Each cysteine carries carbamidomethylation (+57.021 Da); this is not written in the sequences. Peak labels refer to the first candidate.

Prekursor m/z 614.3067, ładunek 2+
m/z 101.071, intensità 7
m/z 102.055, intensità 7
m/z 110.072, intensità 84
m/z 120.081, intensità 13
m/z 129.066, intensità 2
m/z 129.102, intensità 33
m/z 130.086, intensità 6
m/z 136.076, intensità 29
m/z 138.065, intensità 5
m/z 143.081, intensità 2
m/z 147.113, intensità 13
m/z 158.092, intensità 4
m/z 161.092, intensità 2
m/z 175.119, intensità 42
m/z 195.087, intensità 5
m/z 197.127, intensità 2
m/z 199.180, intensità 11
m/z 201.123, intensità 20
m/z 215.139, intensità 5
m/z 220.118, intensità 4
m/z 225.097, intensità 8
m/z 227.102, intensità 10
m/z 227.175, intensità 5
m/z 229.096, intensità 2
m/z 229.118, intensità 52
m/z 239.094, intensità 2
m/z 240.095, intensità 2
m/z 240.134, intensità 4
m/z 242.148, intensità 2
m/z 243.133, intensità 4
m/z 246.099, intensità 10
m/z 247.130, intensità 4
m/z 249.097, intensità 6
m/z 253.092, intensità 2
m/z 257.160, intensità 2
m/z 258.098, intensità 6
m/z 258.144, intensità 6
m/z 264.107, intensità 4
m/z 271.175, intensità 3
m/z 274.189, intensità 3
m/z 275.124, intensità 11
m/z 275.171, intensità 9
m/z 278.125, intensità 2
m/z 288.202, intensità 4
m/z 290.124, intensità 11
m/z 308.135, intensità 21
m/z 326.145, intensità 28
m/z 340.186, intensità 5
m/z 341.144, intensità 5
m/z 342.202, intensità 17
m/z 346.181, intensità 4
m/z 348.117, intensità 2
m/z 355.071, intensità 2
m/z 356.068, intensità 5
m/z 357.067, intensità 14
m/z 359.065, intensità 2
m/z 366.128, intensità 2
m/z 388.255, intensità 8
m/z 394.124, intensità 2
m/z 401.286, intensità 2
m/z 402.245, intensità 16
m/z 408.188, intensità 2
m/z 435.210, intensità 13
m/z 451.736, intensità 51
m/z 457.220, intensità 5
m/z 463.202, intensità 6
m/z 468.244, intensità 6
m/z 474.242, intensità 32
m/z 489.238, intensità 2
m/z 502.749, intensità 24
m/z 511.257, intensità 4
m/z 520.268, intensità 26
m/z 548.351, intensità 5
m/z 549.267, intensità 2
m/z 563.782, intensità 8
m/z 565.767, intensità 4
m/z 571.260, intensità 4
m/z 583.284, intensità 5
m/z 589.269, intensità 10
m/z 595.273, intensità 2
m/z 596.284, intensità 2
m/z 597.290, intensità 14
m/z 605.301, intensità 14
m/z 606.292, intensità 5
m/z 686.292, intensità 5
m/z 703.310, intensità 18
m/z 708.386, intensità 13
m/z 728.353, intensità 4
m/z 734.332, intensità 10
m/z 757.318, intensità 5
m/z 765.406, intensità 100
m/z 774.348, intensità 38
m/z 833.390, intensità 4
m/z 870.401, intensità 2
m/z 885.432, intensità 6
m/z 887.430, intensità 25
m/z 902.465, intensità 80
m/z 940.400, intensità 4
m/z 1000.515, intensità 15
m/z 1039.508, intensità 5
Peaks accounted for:
175.119: y1
288.202: y2
401.286: y3
548.351: y4
708.386: y5
765.406: y6
902.465: y7
451.736: y7 2+
520.268: y8 2+
563.782: y9 2+
326.145: b3
463.202: b4
940.400: b8
158.092: y1-NH3
271.175: y2-NH3
346.181: y5-NH3 2+
885.432: y7-NH3
308.135: b3-H2O
161.092: a2
435.210: a4
605.301: parent-H2O 2+
195.087: internal HG
199.180: internal LL-CO
225.097: internal SH
227.175: internal LL
247.130: internal HH-CO
275.124: internal HH
110.072: immonium H
120.081: immonium F
Peptide candidates:
* TSHHGCFLLR: 99%
Modified residues: only the fixed ones
Elemental formula: C53H82N18O14S
Calculated monoisotopic mass: 1226.5979 Da
Mass error: +0.8 ppm
Matched intensity: 49%
Backbone bonds with an ion: 9 of 9
From protein: Fascin-3 (FSCN3, Q9NQT6)
Residues: 89-98
Measured neutral mass: 1226.599 Da

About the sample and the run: The sample was obtained from Homo sapiens. Sample conditions: material: ejaculated spermatozoa. Protease for the digest: trypsin. Fragmented by HCD.